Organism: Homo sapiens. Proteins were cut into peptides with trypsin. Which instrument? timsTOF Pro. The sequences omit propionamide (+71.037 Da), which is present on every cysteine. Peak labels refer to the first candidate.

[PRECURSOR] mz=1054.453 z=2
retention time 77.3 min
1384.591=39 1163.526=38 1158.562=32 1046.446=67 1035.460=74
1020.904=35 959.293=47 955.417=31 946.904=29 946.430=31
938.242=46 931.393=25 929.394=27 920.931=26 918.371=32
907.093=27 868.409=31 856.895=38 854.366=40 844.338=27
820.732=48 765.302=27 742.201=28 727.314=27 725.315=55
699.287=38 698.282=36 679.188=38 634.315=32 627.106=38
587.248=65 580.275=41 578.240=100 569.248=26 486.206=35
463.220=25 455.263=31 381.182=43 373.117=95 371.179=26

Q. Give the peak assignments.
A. 578.24: y5 | 373.12: b3 | 1035.46: y8 | 587.25: b5 | 725.32: y6 | 854.37: y7-H2O | 698.28: b6-H2O | 486.21: b4 | 955.42: y15 2+ | 868.41: y14 2+ | 946.43: y15-H2O 2+ | 946.90: y15-NH3 2+ | 844.34: b7 | 569.25: b5-H2O | 463.22: y4

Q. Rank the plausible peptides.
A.
1. [-17.0265]-QSCITEQTQYFFDNDSK: 99%